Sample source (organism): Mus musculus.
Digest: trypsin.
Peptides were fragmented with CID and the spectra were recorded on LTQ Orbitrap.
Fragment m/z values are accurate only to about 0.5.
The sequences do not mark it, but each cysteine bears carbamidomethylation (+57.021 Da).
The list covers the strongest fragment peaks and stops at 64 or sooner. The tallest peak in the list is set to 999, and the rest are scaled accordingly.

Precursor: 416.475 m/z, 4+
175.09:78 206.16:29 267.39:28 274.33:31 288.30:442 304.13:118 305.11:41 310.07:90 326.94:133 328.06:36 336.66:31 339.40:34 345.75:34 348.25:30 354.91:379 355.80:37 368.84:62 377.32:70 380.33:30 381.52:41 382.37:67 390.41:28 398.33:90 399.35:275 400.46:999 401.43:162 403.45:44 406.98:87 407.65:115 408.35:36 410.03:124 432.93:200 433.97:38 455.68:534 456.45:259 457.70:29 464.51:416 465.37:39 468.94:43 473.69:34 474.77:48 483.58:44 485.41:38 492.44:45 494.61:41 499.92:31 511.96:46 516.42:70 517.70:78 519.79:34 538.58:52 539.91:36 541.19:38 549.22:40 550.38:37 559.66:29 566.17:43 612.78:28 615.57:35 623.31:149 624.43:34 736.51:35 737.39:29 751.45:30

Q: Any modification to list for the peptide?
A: No, there is none to report.

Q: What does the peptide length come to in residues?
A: The peptide has 15 residues.

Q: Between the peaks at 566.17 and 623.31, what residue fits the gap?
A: The step is 57.14; glycine (G) has residue mass 57.02 and matches it.

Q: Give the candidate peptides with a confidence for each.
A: LEHGEGLQFGAIHVR - 0.99

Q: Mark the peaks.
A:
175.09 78 y1
206.16 29 ?
267.39 28 ?
274.33 31 y2
288.30 442 ?
304.13 118 ?
305.11 41 ?
310.07 90 y8(3+)
326.94 133 y6(2+)
328.06 36 ?
336.66 31 ?
339.40 34 ?
345.75 34 ?
348.25 30 ?
354.91 379 ?
355.80 37 ?
368.84 62 ?
377.32 70 ?
380.33 30 b3
381.52 41 ?
382.37 67 ?
390.41 28 ?
398.33 90 ?
399.35 275 ?
400.46 999 y7(2+)
401.43 162 ?
403.45 44 ?
406.98 87 ?
407.65 115 ?
408.35 36 ?
410.03 124 ?
432.93 200 b8(2+)
433.97 38 ?
455.68 534 ?
456.45 259 ?
457.70 29 ?
464.51 416 y8(2+)
465.37 39 ?
468.94 43 ?
473.69 34 ?
474.77 48 ?
483.58 44 ?
485.41 38 ?
492.44 45 ?
494.61 41 ?
499.92 31 ?
511.96 46 ?
516.42 70 ?
517.70 78 ?
519.79 34 ?
538.58 52 ?
539.91 36 ?
541.19 38 ?
549.22 40 ?
550.38 37 ?
559.66 29 ?
566.17 43 b5
612.78 28 ?
615.57 35 ?
623.31 149 b6
624.43 34 b6 M+1
736.51 35 ?
737.39 29 ?
751.45 30 ?

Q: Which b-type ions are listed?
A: b3, b5, b6 and b8.